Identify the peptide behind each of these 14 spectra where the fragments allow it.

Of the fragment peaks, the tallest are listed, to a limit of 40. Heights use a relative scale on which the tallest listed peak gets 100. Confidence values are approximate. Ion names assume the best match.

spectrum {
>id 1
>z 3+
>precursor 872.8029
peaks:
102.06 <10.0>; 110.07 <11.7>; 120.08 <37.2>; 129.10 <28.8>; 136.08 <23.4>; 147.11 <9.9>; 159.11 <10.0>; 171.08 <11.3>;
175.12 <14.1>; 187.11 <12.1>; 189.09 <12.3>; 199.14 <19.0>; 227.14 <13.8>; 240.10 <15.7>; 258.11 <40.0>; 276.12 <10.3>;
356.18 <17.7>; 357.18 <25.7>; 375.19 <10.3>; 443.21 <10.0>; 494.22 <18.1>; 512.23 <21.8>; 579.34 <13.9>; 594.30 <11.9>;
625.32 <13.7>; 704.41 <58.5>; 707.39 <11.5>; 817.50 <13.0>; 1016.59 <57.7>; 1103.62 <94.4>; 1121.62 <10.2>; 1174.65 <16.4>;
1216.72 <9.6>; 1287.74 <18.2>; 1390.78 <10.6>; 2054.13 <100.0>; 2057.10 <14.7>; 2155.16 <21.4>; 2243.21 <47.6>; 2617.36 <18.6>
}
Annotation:
2054.13: y17
704.41: y6
258.11: b3-H2O
120.08: Imm-F
357.18: b4-H2O
2155.16: y18
1287.74: y11
1174.65: y10
175.12: y1
817.50: y7
189.09: b2
187.11: internal-SV
171.08: b2-H2O
276.12: b3
375.19: b4
1121.62: y19^2
102.06: Imm-E
159.11: internal-SV-CO
Best candidate: STSVSTPEQQVK[+57.0215]LEDILPLAFTR
How sure: very low
Could also be: STSVSTPE[+57.0215]QQVKLEDILPLAFTR (very low)

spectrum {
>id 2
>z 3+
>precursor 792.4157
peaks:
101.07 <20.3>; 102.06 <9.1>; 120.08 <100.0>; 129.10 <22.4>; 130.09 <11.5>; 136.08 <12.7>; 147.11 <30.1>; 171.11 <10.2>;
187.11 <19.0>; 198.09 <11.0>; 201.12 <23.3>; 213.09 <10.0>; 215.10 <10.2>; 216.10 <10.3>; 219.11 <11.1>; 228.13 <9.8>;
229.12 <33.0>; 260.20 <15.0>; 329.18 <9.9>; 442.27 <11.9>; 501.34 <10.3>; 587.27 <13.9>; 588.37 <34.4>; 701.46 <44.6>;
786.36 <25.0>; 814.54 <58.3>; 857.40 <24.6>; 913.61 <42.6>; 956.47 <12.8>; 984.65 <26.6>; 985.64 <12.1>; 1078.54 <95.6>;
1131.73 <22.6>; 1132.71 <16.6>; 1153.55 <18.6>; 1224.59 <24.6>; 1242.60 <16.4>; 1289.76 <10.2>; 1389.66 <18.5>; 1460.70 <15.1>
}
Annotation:
120.08: Imm-F
1078.54: y10
147.11: y1
129.10: y1-H2O
187.11: a2
130.09: y1-NH3
215.10: b2
102.06: Imm-E
Best candidate: DVGSLM[+15.9949]FGILFVPDFAASTLEK at M+2
How sure: very low
Could also be: QSLEEQKRLEGELTAEVESAK at M+1 (very low)

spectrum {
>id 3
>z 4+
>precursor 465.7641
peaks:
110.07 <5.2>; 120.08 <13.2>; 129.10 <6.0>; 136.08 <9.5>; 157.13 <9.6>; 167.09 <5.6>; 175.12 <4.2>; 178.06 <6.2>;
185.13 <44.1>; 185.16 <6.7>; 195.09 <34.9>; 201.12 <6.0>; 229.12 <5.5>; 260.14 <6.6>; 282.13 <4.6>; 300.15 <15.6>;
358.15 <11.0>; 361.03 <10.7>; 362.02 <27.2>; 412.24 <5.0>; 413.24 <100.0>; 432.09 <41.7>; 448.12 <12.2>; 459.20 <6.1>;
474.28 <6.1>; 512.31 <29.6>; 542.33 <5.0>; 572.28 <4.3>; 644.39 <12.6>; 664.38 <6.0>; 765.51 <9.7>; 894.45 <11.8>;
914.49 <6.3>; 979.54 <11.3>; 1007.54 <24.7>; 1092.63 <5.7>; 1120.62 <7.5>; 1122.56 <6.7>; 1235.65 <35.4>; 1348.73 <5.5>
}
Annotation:
413.24: y3
185.13: y1
1235.65: b11
195.09: b2
512.31: y4
1007.54: b9
300.15: y2
894.45: b8
979.54: a9
358.15: b3
136.08: Imm-Y
1120.62: b10
459.20: b4
201.12: internal-ID-CO
1092.63: a10
167.09: a2
1348.73: b12
229.12: internal-ID
110.07: Imm-H
572.28: b5
Best candidate: GHYTIGK[+8.0142]EIIDLVLDR[+10.0083]
How sure: very high

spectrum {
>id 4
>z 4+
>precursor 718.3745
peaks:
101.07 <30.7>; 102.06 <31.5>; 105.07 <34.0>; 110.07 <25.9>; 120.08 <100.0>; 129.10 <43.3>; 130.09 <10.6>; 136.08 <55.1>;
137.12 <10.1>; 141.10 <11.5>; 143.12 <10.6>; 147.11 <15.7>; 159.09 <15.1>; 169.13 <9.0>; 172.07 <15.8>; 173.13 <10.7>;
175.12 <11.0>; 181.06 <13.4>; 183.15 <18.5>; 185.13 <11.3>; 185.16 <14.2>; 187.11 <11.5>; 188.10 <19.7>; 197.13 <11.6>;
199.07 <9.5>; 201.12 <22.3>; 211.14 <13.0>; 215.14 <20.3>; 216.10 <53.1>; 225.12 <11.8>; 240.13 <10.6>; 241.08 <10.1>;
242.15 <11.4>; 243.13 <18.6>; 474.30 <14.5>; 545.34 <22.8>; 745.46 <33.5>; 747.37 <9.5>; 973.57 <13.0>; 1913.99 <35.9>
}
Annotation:
216.10: b2
129.10: y1-H2O
745.46: y7
102.06: Imm-E
101.07: Imm-Q
545.34: y5
188.10: a2
147.11: y1
474.30: y4
973.57: y9
130.09: y1-NH3
199.07: b2-NH3
Best candidate: SQEEELEDLRDQIAQLEVSLAAAK[+57.0215]K
How sure: low

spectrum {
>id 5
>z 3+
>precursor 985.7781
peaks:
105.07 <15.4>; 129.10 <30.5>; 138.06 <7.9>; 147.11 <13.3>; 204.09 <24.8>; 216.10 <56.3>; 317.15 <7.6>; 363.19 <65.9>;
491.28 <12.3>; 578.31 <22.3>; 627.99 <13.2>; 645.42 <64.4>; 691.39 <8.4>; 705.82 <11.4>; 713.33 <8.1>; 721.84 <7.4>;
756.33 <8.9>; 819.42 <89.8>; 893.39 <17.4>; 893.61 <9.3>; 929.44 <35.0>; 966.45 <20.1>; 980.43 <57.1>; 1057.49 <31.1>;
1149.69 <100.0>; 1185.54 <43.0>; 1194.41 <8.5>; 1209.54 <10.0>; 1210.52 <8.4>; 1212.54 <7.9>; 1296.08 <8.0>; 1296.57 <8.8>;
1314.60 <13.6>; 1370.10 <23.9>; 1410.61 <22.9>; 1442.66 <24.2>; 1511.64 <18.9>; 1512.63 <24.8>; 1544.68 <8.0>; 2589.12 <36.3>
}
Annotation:
363.19: y3
216.10: b2
1185.54: b10
929.44: b8
1057.49: b9
129.10: y1-H2O
1442.66: b12
1410.61: y12
578.31: y5
966.45: y8
1511.64: y13
147.11: y1
491.28: y4
705.82: y12^2
1209.54: y10
756.33: y13^2
1296.57: b11-NH3
691.39: y6
713.33: b12-NH3^2
1296.08: b22^2
1212.54: y20^2
317.15: b3
721.84: b12^2
Best candidate: SQTVNRNEQQQETSNNEC[+57.0215]DLSKSEK at M+2
How sure: high

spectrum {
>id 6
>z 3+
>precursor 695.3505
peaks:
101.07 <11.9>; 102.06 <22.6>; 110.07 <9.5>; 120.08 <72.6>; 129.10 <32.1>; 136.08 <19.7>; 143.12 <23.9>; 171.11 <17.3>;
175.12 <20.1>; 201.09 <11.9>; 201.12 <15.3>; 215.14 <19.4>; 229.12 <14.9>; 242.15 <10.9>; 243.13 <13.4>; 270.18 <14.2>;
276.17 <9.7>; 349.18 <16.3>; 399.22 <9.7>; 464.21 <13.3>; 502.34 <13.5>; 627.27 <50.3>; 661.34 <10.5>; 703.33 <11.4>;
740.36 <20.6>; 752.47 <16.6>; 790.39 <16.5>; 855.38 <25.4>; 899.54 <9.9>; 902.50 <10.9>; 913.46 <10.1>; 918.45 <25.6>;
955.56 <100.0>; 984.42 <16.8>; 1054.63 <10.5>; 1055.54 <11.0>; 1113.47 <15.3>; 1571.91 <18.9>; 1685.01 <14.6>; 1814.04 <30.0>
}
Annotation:
120.08: Imm-F
627.27: y5
855.38: y7
102.06: Imm-E
740.36: y6
175.12: y1
136.08: Imm-Y
984.42: y8
752.47: b7
349.18: y3
1113.47: y9
464.21: y4
101.07: a1
242.15: b2
899.54: b8
Best candidate: QLQVLLGFAEEDIYDSSR at M+1
How sure: very high

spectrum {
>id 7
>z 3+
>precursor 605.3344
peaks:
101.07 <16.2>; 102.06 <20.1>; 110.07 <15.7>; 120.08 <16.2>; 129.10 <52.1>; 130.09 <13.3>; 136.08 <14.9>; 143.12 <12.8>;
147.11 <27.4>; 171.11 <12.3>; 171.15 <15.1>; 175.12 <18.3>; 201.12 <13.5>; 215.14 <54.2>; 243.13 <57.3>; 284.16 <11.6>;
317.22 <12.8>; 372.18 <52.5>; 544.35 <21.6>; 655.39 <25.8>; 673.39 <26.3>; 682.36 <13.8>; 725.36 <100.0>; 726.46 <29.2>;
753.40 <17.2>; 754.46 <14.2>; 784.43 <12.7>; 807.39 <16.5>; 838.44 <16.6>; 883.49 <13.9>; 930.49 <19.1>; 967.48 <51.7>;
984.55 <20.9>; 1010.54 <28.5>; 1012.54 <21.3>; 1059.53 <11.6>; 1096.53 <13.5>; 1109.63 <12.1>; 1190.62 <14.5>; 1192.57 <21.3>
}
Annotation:
129.10: y1-H2O
726.46: a6
147.11: y1
673.39: y7
655.39: b5
544.35: y6
1012.54: b8
984.55: a8
102.06: Imm-E
930.49: y9
101.07: Imm-Q
754.46: b6
883.49: b7
130.09: y1-NH3
317.22: y3
1059.53: y10
Best candidate: RKIQEVEEQEAGVAVK at M+1
How sure: very high

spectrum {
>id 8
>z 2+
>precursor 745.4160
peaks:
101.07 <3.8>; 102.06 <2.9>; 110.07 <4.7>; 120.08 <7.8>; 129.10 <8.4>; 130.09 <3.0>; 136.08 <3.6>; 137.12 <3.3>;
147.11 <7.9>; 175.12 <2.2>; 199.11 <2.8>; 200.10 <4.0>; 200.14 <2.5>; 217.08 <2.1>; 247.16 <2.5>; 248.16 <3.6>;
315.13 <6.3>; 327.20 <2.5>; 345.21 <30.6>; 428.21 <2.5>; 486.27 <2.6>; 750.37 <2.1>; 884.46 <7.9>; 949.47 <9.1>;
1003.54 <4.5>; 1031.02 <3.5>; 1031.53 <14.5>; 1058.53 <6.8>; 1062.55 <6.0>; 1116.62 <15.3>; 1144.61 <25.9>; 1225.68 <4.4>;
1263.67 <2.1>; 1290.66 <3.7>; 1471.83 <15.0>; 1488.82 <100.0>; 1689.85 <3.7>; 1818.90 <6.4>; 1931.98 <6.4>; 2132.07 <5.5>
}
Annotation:
1488.82: precursor
345.21: y3
1144.61: b11
1116.62: a11
1031.53: b10
129.10: y1-H2O
147.11: y1
884.46: b9
120.08: Imm-F
1003.54: a10
248.16: y2
130.09: y1-NH3
486.27: b4
327.20: y3-H2O
Best candidate: TRLDNGVAGFIPTK at M+1
How sure: high

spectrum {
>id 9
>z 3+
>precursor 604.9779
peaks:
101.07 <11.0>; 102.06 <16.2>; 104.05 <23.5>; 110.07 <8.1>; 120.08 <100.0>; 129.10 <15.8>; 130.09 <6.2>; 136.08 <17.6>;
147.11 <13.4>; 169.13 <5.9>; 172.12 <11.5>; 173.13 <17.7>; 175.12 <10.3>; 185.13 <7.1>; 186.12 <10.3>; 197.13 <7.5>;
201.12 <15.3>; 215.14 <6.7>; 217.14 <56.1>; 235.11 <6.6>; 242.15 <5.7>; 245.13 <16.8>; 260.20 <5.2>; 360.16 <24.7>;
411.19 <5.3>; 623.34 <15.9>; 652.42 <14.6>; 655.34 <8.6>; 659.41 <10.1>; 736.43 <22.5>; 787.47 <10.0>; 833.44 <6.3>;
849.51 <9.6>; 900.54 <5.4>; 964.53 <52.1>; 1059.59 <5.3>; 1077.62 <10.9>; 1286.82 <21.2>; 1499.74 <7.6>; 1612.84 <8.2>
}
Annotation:
102.06: Imm-E
129.10: y1-H2O
201.12: a2
147.11: y1
101.07: Imm-Q
655.34: b12^2
110.07: Imm-H
130.09: y1-NH3
260.20: y2
Best candidate: LDTLASDHQKSLEDLK
How sure: very low
Could also be: FGDSFSLMVDK[+8.0142]YIFK[+8.0142] (very low)

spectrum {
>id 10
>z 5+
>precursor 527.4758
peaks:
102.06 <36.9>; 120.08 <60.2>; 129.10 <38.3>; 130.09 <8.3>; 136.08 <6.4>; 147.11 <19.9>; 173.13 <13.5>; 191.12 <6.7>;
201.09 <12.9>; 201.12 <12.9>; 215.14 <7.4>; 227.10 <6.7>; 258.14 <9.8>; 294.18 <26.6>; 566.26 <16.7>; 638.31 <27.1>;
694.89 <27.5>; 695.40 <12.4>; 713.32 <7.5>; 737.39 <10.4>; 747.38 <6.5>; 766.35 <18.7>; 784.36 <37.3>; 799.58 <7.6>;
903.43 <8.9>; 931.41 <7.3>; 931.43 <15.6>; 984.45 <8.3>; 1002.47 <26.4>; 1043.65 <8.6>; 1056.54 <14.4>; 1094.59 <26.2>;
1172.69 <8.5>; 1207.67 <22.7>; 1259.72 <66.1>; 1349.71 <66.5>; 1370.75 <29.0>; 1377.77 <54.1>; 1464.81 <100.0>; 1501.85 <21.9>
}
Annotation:
1259.72: y11
120.08: Imm-F
129.10: y1-H2O
784.36: b8
102.06: a1
1370.75: y12-H2O
694.89: y12^2
1002.47: b10
1501.85: y13
147.11: y1
766.35: b8-H2O
931.43: b9
201.09: internal-EA
903.43: a9
1043.65: y9
1172.69: y10
984.45: b10-H2O
130.09: y1-NH3
799.58: y7
713.32: b7
Best candidate: EGRPSGEAFAELESEEDVKLALKK at M+1
How sure: high

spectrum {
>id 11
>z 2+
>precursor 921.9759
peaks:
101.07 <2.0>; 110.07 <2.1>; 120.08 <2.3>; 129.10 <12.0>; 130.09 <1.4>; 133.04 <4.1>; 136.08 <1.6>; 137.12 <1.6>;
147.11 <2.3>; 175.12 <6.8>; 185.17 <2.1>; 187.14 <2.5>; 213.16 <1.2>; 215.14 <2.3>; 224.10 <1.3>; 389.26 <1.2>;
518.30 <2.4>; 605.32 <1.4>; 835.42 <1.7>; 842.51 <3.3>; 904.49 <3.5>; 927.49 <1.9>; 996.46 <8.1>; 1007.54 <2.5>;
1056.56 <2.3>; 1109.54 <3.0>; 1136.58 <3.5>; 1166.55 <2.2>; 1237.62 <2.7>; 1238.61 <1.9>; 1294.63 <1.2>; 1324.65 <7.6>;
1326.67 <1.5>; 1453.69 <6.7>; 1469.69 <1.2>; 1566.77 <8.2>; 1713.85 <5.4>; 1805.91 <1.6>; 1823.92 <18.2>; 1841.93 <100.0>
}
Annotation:
1841.93: precursor
1566.77: y13
1324.65: y11
175.12: y1
1453.69: y12
1713.85: y14
1136.58: y9
1237.62: y10
1007.54: y8
518.30: b4
120.08: Imm-F
1166.55: b10-NH3
835.42: b7
389.26: b3
Best candidate: KFLESTESFNNELKR at M+1
How sure: very high

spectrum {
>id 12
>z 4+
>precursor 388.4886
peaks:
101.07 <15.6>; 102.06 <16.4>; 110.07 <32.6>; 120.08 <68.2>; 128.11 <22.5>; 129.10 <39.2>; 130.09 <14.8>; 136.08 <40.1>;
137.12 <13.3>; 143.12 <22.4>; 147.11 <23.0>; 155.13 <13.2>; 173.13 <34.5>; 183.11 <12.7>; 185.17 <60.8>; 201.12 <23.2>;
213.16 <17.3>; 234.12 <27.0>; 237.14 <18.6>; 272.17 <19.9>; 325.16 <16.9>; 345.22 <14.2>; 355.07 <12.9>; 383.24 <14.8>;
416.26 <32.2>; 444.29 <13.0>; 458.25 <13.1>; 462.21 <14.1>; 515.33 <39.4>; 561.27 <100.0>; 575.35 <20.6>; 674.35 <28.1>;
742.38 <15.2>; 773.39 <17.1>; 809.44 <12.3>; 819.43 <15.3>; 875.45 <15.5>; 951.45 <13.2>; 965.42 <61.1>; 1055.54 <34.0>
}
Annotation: nothing assigned
Best candidate: unidentified

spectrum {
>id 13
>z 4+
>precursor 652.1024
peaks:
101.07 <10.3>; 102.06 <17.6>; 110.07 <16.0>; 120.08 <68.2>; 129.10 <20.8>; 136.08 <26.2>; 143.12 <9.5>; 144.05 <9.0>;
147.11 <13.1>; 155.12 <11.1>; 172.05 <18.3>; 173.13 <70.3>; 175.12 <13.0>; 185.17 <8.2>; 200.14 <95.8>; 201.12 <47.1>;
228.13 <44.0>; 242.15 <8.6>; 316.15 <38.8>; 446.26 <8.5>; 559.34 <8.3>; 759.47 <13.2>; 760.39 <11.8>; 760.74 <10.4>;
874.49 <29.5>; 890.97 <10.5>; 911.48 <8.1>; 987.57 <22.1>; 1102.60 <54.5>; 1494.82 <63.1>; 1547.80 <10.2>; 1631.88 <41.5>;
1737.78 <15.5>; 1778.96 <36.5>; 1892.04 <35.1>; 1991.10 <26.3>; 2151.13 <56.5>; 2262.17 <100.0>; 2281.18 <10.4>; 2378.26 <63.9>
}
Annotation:
2262.17: y18-NH3
200.14: a2
120.08: Imm-F
2378.26: y19
1494.82: y12
2151.13: y17
228.13: b2
1631.88: y13
1778.96: y14
1892.04: y15
1991.10: y16
136.08: Imm-Y
110.07: Imm-H
175.12: y1
101.07: Imm-Q
Best candidate: [+57.0215]-GLVQC[+57.0215]VLFHPIRPYFFVATQR
How sure: very low

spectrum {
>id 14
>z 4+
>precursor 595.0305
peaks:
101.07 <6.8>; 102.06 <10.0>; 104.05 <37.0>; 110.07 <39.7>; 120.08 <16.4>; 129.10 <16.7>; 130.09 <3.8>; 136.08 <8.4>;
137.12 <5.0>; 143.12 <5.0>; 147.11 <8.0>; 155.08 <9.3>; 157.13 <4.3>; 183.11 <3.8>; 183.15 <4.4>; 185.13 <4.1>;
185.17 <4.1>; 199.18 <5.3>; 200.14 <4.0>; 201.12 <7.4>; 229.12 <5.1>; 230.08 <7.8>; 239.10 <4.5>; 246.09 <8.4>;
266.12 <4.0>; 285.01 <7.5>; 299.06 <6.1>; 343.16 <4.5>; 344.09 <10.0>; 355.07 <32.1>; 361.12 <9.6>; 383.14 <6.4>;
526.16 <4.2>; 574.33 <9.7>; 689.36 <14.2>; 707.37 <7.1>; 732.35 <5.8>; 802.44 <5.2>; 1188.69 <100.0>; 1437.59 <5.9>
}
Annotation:
110.07: Imm-H
120.08: Imm-F
689.36: y6
102.06: Imm-E
574.33: y5
101.07: Imm-Q
1437.59: b12
802.44: y7
266.12: b2
Best candidate: HQADQLEEHFSDHIDGTLQR at M+1
How sure: high

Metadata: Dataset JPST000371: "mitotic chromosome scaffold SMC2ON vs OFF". Material from Gallus gallus was analysed. The study compares the protein composition of mitotic chromosome scaffolds from chicken cells with the condensin subunit SMC2 switched on or off. It uses SILAC labelling so that both conditions are mixed and quantified within the same runs. The protein sample was treated with trypsin for digestion. Spectra were acquired on LTQ Orbitrap Velos.